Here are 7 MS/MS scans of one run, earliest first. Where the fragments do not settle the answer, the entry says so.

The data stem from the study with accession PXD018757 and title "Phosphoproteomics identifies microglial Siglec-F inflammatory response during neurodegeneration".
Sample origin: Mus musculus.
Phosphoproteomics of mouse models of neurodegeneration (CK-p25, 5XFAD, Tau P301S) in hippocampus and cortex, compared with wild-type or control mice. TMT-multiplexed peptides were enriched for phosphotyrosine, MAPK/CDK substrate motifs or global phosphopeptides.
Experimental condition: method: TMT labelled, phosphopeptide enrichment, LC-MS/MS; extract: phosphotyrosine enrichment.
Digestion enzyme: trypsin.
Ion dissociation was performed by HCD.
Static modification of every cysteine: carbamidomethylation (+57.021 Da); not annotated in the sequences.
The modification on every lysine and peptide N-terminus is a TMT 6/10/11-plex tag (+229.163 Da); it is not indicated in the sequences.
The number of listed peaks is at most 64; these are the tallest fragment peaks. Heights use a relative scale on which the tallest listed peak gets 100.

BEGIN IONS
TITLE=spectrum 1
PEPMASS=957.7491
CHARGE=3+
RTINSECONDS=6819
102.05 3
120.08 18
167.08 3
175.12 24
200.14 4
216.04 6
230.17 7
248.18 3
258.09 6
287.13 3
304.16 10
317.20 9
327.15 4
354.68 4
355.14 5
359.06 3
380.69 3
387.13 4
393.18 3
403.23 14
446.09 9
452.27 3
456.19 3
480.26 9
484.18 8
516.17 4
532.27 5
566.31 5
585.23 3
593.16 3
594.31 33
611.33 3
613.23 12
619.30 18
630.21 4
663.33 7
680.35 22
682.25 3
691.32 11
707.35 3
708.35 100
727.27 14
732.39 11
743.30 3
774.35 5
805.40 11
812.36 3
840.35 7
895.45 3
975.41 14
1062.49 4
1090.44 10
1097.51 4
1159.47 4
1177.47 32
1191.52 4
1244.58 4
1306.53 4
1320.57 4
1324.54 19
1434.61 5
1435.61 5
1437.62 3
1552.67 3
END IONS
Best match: SYNNPPCEENLFSDY[Phospho]ISEVER
How sure: 99%
Modified residues: phosphorylation on Y15 | Matched intensity: 88%
Fragment ions: 175.12 y1; 304.16 y2; 403.23 y3; 532.27 y4; 619.30 y5; 732.39 y6; 975.41 y7; 1090.44 y8; 1177.47 y9; 1324.54 y10; 1437.62 y11; 317.20 b1; 480.26 b2; 594.31 b3; 708.35 b4; 805.40 b5; 1062.49 b7; 1191.52 b8; 1320.57 b9; 1434.61 b10; 287.13 y2-NH3; 1159.47 y9-H2O; 1306.53 y10-H2O; 691.32 b4-NH3; 452.27 a2; 566.31 a3; 680.35 a4; 258.09 internal PC; 355.14 internal PPC; 359.06 internal DY[Phospho]; 387.13 internal PCE; 446.09 internal SDY[Phospho]; 484.18 internal PPCE; 516.17 internal PCEE; 593.16 internal FSDY[Phospho]; 613.23 internal PPCEE; 630.21 internal PCEEN; 727.27 internal PPCEEN; 743.30 internal PCEENL; 102.05 Imm-E; 120.08 Imm-F; 216.04 Imm-Y(ph); 230.17 cleaved tag; 1435.61 b10 13C

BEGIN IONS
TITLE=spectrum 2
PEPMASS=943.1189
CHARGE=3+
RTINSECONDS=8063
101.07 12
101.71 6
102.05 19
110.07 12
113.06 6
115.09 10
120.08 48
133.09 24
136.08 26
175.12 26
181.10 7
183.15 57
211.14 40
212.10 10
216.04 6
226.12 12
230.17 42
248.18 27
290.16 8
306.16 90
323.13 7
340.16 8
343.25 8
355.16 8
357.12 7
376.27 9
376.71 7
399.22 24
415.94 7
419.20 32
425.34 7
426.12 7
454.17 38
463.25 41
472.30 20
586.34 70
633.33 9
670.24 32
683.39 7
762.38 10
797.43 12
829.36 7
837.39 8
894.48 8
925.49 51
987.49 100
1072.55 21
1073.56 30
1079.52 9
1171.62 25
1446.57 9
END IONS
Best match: IENPNQFVPLY[Phospho]TDPQEVLDMR
How sure: 95%
Lower-ranked matches: IENPNQFVPLYT[Phospho]DPQEVLDMR (5%)
Modified residues: phosphorylation on Y11 | Matched intensity: 73%
Fragment ions under the best match: 175.12 y1; 306.16 y2; 633.33 y5; 762.38 y6; 987.49 y8; 1446.57 y11; 343.25 b1; 472.30 b2; 586.34 b3; 683.39 b4; 797.43 b5; 925.49 b6; 1072.55 b7; 1171.62 b8; 183.15 internal PL-CO; 211.14 internal PL; 212.10 internal NP; 226.12 internal PQ; 340.16 internal PNQ; 355.16 internal PQE; 357.12 internal LY[Phospho]; 454.17 internal PLY[Phospho]; 670.24 internal PLY[Phospho]TD; 101.07 Imm-Q; 102.05 Imm-E; 120.08 Imm-F; 136.08 Imm-Y; 216.04 Imm-Y(ph); 230.17 cleaved tag

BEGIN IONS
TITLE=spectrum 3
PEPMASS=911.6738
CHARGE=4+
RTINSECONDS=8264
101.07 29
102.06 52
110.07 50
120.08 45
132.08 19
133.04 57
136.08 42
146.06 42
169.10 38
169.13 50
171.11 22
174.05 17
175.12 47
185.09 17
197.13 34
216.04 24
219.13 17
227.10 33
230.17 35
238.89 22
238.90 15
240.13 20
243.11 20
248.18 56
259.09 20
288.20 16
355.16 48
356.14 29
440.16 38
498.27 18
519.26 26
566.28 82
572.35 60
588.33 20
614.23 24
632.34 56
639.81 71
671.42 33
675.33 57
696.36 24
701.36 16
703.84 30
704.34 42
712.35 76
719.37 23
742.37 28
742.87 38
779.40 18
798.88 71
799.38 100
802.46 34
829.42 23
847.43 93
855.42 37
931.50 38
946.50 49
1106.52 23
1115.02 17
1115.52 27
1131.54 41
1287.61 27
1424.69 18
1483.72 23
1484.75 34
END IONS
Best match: DSSLSQVCSPAADPEEEEPVY[Phospho]IEMVGNILR
How sure: 90%
Modified residues: phosphorylation on Y21 | Matched intensity: 45%
Fragment ions: 175.12 y1; 288.20 y2; 572.35 y5; 671.42 y6; 802.46 y7; 931.50 y8; 1287.61 y10; 1483.72 y12; 742.37 y12²⁺; 519.26 b3; 632.34 b4; 719.37 b5; 847.43 b6; 946.50 b7; 1106.52 b8; 701.36 b5-H2O; 829.42 b6-H2O; 240.13 internal PAA; 355.16 internal PAAD; 356.14 internal PEE; 440.16 internal PVY[Phospho]; 614.23 internal PEEEE; 101.07 Imm-Q; 102.06 Imm-E; 133.04 Imm-C(cam); 136.08 Imm-Y; 216.04 Imm-Y(ph); 230.17 cleaved tag; 742.87 y12²⁺ 13C

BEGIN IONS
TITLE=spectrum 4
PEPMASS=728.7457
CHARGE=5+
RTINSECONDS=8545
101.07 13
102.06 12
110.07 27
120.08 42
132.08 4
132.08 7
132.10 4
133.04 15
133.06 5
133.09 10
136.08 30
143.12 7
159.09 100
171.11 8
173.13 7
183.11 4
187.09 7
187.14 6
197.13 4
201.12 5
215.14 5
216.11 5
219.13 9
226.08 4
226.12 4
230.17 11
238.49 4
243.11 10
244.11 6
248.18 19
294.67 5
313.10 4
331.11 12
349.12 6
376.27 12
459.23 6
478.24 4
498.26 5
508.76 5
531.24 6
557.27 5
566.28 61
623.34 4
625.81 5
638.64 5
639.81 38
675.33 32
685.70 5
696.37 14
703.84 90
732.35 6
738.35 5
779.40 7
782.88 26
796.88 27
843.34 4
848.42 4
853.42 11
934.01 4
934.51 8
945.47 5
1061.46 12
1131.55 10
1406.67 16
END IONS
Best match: RSDAEEVDFAGWLCSTIGLNQPST[Phospho]PTHAASI
How sure: 90%
Lower-ranked matches: RSDAEEVDFAGWLCSTIGLNQPS[Phospho]TPTHAASI (5%)
Modified residues: phosphorylation on T24 | Matched intensity: 77%
Fragment ions under the best match: 132.10 y1; 219.13 y2; 498.26 y5; 696.37 y7; 1061.46 y10; 531.24 y10²⁺; 294.67 b3²⁺; 459.23 b6²⁺; 508.76 b7²⁺; 1131.55 b8; 566.28 b8²⁺; 639.81 b9²⁺; 675.33 b10²⁺; 1406.67 b11; 703.84 b11²⁺; 796.88 b12²⁺; 853.42 b13²⁺; 201.12 y2-H2O; 779.40 y8-H3PO4; 557.27 b8-H2O²⁺; 143.12 internal IG-CO; 171.11 internal IG; 187.14 internal TI-CO; 197.13 internal TI-H2O; 215.14 internal TI; 216.11 internal GW-CO; 226.12 internal QP; 243.11 internal NQ; 244.11 internal GW; 331.11 internal CST-H2O; 349.12 internal CST; 478.24 internal PTHAA; 101.07 Imm-Q; 102.06 Imm-E; 110.07 Imm-H; 120.08 Imm-F; 133.04 Imm-C(cam); 159.09 Imm-W; 230.17 cleaved tag

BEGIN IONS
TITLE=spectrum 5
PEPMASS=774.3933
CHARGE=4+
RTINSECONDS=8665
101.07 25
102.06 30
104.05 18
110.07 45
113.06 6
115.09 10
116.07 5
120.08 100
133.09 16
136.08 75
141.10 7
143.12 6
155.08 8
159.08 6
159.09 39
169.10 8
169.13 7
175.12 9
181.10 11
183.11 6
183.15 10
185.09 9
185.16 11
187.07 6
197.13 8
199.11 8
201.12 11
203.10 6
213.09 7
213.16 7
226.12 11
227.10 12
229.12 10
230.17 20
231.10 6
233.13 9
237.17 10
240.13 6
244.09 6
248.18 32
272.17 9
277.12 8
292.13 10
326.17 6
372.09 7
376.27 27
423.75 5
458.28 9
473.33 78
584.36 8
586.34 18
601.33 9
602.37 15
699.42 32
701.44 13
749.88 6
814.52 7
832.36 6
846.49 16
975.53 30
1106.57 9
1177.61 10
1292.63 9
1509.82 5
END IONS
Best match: LDQLFEMADQY[Phospho]QYQVVLVEPK
How sure: 80%
Lower-ranked matches: LDQLFEMADQYQY[Phospho]QVVLVEPK (20%)
Fragment ions under the best match: 376.27 y1; 473.33 y2; 237.17 y2²⁺; 602.37 y3; 701.44 y4; 814.52 y5; 458.28 b2; 586.34 b3; 699.42 b4; 846.49 b5; 975.53 b6; 1106.57 b7; 1177.61 b8; 1292.63 b9; 584.36 y3-H2O; 159.08 internal AD-CO; 185.16 internal VL-CO; 187.07 internal AD; 199.11 internal EP-CO; 201.12 internal VE-CO; 213.16 internal VL; 227.10 internal EP; 229.12 internal VE; 244.09 internal DQ; 277.12 internal FE; 292.13 internal QY; 326.17 internal VEP; 372.09 internal QY[Phospho]; 101.07 Imm-Q; 102.06 Imm-E; 104.05 Imm-M; 120.08 Imm-F; 136.08 Imm-Y; 230.17 cleaved tag

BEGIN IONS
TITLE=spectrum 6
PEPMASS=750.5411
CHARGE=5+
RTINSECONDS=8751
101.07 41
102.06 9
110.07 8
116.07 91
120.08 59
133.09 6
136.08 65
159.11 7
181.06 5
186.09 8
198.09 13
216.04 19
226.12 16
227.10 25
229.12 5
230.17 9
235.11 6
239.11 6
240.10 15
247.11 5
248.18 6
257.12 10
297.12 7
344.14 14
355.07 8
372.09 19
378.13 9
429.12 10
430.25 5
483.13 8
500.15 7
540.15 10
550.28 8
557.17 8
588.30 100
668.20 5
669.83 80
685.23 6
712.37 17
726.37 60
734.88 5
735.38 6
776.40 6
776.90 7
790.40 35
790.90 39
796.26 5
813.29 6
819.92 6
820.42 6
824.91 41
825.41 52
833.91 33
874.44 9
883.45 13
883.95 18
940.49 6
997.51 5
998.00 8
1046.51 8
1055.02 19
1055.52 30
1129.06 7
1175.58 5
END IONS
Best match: AEERPTFDYLQSVLDDFYTATEGQY[Phospho]QQQP
How sure: 45%
Lower-ranked matches: AEERPTFDYLQSVLDDFY[Phospho]TATEGQYQQQP (40%)
Fragment ions under the best match: 116.07 y1; 430.25 b2; 1175.58 b8; 588.30 b8²⁺; 669.83 b9²⁺; 726.37 b10²⁺; 790.40 b11²⁺; 833.91 b12²⁺; 883.45 b13²⁺; 997.51 b15²⁺; 1055.02 b16²⁺; 226.12 y2-H2O; 227.10 y2-NH3; 824.91 b12-H2O²⁺; 874.44 b13-H2O²⁺; 1046.51 b16-NH3²⁺; 186.09 internal GQ; 229.12 internal LD; 257.12 internal QQ; 344.14 internal LDD; 372.09 internal QY[Phospho]; 378.13 internal DDF; 429.12 internal GQY[Phospho]; 500.15 internal QY[Phospho]Q; 557.17 internal GQY[Phospho]Q; 101.07 Imm-Q; 102.06 Imm-E; 120.08 Imm-F; 136.08 Imm-Y; 216.04 Imm-Y(ph); 230.17 cleaved tag; 790.90 b11²⁺ 13C; 825.41 b12-H2O²⁺ 13C; 883.95 b13²⁺ 13C; 998.00 b15²⁺ 13C; 1055.52 b16²⁺ 13C

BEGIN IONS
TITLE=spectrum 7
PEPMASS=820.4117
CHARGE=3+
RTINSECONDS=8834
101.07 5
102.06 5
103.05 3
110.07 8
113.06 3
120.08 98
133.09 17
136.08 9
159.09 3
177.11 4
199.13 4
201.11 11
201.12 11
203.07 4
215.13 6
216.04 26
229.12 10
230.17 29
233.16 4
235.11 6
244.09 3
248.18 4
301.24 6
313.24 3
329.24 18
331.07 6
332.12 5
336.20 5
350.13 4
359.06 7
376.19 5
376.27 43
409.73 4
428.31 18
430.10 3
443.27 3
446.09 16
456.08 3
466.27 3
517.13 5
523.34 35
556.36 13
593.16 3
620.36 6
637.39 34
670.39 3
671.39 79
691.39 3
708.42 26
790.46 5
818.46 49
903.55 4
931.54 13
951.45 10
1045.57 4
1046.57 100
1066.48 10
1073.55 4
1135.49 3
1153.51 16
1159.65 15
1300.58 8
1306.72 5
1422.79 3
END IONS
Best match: VVQDFIDIFSDY[Phospho]ANFK
How sure: 99%
Modified residues: phosphorylation on Y12 | Matched intensity: 88%
Fragment ions: 376.27 y1; 523.34 y2; 637.39 y3; 708.42 y4; 951.45 y5; 1066.48 y6; 1153.51 y7; 1300.58 y8; 329.24 b1; 428.31 b2; 556.36 b3; 671.39 b4; 818.46 b5; 931.54 b6; 1046.57 b7; 1159.65 b8; 1306.72 b9; 620.36 y3-NH3; 691.39 y4-NH3; 1135.49 y7-H2O; 301.24 a1; 790.46 a5; 903.55 a6; 201.12 internal ID-CO; 203.07 internal SD; 229.12 internal ID; 235.11 internal FS; 244.09 internal QD; 331.07 internal DY[Phospho]-CO; 332.12 internal FSD-H2O; 350.13 internal FSD; 359.06 internal DY[Phospho]; 376.19 internal DFI; 430.10 internal DY[Phospho]A; 446.09 internal SDY[Phospho]; 517.13 internal SDY[Phospho]A; 593.16 internal FSDY[Phospho]; 101.07 Imm-Q; 120.08 Imm-F; 136.08 Imm-Y; 216.04 Imm-Y(ph); 230.17 cleaved tag